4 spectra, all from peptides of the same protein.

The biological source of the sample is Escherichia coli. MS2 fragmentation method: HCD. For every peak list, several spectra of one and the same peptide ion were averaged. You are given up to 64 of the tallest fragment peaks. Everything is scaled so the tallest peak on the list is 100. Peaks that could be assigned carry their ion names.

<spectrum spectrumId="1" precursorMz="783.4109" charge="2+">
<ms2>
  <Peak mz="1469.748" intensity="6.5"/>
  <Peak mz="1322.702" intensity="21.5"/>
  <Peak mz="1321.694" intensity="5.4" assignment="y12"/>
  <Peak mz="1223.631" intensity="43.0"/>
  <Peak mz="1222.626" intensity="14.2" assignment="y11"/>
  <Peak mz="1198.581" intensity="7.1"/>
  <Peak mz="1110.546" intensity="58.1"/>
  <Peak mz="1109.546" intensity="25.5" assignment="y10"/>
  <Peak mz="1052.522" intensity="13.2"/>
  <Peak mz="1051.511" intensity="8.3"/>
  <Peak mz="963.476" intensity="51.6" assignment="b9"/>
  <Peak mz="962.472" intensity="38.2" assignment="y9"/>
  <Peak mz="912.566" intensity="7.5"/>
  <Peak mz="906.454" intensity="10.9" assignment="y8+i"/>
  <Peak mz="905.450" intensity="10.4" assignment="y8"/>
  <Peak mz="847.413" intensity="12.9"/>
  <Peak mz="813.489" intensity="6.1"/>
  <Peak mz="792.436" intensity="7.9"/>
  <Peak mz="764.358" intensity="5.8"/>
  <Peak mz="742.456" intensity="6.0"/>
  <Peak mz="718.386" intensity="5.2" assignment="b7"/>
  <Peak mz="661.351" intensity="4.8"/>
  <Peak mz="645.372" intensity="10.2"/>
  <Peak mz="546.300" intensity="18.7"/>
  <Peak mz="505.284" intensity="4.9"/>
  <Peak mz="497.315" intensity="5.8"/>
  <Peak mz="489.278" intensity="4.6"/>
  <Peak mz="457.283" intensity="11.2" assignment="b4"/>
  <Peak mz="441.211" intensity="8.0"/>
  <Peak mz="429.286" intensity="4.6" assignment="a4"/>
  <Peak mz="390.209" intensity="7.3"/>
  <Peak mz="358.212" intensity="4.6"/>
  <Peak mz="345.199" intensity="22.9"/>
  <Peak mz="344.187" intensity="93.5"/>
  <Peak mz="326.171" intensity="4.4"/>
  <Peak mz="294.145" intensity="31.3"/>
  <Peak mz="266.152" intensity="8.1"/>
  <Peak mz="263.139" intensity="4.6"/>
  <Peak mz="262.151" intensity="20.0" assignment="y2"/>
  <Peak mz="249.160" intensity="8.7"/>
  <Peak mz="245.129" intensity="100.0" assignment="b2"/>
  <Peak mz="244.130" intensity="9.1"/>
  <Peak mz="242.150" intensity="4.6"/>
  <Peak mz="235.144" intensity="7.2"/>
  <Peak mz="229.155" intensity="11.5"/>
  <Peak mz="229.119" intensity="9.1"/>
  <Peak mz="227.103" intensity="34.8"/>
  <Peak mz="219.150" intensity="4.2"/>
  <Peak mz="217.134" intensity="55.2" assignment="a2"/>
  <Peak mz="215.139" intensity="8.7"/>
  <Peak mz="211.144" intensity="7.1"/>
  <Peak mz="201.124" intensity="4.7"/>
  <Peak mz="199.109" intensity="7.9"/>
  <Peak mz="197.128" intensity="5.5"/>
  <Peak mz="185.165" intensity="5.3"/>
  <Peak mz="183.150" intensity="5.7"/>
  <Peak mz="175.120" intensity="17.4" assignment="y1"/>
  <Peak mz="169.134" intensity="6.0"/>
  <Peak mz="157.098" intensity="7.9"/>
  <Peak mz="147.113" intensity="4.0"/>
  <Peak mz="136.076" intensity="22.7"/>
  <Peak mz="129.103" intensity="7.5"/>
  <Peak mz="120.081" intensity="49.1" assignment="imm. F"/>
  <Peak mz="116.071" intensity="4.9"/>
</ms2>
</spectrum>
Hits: {"PFVLFGGMNVLESR": 0.99}

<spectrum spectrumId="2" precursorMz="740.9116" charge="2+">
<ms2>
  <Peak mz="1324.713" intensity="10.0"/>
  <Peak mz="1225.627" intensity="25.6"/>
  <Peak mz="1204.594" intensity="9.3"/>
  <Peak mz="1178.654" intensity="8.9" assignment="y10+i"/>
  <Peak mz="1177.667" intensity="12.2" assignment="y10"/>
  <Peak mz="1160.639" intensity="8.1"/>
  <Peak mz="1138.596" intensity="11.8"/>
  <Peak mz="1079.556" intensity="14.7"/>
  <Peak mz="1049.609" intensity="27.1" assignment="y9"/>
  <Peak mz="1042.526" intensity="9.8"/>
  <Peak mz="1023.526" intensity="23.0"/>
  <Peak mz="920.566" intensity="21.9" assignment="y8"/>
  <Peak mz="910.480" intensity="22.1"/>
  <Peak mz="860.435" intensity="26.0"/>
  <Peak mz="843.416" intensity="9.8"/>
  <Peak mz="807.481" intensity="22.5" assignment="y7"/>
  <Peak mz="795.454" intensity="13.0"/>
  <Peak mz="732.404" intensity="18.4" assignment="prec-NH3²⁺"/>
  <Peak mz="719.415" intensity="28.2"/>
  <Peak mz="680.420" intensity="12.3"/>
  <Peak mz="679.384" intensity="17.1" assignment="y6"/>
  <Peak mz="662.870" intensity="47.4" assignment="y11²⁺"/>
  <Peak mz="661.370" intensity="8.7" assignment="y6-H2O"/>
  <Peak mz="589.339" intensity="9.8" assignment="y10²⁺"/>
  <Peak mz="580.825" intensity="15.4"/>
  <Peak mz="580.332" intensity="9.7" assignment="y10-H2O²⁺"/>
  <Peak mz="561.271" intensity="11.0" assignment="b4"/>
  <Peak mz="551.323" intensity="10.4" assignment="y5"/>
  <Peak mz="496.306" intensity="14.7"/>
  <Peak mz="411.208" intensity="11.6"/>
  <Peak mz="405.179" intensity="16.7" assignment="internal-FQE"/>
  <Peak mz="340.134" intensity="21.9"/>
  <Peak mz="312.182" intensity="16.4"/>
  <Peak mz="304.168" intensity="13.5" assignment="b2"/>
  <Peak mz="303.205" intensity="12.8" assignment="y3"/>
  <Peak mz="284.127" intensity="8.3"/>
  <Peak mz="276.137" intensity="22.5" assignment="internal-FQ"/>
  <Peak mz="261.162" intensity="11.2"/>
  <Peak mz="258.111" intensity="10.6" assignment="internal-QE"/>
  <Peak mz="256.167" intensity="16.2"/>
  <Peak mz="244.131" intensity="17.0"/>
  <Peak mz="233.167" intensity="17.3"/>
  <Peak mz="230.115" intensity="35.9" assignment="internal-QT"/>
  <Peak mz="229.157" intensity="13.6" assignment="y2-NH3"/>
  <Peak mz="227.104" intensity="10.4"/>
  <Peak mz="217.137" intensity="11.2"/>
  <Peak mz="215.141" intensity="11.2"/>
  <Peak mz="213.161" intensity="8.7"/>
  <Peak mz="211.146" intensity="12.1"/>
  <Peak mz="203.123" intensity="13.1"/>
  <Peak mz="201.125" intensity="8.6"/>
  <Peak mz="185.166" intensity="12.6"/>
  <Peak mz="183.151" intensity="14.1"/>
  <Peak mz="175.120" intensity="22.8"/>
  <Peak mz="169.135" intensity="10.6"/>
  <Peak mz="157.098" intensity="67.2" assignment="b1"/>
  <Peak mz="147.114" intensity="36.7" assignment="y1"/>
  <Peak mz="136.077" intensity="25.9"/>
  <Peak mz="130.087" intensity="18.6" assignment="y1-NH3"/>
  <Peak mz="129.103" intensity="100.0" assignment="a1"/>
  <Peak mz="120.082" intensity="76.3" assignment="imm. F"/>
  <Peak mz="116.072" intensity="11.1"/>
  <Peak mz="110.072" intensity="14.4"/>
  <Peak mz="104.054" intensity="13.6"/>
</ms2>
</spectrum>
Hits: {"[+43.0058]-IFQELKQTFGVK": 0.99}

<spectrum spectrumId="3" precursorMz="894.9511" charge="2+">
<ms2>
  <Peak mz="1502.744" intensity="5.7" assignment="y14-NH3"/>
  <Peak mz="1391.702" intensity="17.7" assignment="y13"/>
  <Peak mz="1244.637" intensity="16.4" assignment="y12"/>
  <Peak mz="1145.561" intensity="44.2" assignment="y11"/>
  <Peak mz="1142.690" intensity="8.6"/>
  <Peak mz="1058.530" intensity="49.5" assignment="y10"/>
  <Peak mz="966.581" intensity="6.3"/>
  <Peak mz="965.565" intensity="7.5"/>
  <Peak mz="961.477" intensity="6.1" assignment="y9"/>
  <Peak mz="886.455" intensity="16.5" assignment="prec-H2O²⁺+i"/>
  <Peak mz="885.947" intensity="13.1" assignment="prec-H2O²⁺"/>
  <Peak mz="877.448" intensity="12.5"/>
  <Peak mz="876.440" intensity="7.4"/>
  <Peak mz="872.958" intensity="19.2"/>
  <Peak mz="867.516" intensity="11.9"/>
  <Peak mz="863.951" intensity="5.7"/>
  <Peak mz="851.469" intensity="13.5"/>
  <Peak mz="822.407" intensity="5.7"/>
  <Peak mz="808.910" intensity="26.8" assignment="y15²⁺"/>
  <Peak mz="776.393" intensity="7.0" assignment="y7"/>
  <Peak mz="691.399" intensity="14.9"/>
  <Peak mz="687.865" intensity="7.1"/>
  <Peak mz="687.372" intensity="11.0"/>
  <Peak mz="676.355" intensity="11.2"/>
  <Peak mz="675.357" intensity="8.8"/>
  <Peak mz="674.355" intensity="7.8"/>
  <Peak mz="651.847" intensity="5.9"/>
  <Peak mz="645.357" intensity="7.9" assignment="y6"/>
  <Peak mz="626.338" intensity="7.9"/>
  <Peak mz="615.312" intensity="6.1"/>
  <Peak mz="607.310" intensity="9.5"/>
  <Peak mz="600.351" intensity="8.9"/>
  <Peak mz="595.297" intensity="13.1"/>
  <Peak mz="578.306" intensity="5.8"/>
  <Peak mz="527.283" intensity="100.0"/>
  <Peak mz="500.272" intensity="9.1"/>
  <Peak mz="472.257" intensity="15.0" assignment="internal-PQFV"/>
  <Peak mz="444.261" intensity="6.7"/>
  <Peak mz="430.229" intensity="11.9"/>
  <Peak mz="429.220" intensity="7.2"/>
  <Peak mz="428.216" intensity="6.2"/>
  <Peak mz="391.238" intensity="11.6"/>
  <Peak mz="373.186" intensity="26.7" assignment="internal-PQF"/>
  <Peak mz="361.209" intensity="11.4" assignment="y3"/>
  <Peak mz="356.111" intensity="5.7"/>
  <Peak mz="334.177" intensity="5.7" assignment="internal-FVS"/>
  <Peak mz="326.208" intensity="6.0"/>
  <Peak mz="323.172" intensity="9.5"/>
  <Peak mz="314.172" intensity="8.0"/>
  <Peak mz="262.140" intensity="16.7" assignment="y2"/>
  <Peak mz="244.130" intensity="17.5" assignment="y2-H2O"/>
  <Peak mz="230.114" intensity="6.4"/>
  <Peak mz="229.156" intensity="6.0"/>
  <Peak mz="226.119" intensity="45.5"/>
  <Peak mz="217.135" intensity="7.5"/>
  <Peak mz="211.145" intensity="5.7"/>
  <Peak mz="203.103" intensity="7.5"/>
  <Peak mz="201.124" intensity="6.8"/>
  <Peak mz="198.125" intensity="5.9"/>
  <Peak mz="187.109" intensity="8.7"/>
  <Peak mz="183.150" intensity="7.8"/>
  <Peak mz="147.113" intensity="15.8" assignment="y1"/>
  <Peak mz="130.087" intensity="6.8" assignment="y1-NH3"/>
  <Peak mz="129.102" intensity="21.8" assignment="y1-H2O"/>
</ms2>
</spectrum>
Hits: {"K[+43.9898]PQFVSPGQMGNIVDK": 0.99}

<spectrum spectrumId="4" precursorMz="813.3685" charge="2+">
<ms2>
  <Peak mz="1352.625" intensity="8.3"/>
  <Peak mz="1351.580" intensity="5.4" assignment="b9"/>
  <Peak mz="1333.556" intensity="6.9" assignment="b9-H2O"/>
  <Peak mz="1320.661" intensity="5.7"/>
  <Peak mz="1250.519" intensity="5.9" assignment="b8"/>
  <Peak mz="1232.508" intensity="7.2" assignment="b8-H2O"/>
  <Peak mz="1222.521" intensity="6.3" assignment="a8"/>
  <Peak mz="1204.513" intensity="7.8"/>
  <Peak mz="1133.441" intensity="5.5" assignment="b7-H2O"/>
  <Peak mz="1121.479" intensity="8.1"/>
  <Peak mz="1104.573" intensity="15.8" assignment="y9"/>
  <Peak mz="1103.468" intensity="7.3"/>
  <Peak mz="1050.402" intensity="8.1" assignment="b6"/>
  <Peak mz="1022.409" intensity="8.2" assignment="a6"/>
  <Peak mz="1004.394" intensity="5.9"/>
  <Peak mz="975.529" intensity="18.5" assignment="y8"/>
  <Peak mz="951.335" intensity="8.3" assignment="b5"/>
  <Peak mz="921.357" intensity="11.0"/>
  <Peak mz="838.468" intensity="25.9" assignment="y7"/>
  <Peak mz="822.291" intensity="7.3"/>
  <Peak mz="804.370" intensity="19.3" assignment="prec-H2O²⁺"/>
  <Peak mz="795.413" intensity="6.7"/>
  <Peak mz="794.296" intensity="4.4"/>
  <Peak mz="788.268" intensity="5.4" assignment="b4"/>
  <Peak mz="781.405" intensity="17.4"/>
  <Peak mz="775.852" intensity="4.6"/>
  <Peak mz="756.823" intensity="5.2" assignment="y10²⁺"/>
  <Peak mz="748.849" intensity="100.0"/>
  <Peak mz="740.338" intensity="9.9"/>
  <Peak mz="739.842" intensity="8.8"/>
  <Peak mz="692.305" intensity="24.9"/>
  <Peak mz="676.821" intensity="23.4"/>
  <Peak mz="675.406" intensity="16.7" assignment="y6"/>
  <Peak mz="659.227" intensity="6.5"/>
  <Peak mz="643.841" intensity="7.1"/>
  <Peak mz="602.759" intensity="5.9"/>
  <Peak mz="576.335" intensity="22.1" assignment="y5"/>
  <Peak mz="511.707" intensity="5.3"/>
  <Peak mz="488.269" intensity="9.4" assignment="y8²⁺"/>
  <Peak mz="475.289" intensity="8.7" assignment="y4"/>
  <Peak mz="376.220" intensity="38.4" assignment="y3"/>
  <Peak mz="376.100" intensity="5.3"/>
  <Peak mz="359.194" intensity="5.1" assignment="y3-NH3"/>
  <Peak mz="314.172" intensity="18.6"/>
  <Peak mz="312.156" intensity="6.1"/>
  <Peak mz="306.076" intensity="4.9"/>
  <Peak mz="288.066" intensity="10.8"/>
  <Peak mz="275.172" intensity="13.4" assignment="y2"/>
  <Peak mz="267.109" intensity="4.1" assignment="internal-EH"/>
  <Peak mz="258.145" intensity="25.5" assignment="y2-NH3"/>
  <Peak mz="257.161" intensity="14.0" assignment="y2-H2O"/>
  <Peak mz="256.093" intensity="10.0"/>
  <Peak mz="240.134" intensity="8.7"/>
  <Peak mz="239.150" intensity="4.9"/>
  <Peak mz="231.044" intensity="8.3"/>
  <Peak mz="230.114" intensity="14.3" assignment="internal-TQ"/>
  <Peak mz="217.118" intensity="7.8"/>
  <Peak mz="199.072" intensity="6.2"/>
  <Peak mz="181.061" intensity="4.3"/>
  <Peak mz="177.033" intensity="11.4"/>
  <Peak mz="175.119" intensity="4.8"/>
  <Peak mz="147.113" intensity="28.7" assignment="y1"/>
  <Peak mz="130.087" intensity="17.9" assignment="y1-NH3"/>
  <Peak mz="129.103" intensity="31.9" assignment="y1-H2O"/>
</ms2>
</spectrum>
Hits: {"IC[+305.0682]EHYVTVTQK": 0.99}

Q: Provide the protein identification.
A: 2-dehydro-3-deoxyphosphooctonate aldolase (kdsA, P0A715).

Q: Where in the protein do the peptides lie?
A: PFVLFGGMNVLESR (18-31), ICEHYVTVTQK (37-47), IFQELKQTFGVK (80-91), KPQFVSPGQMGNIVDK (139-154).

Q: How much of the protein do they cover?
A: Residues covered: 53; residues in the protein: 284; coverage: 19%.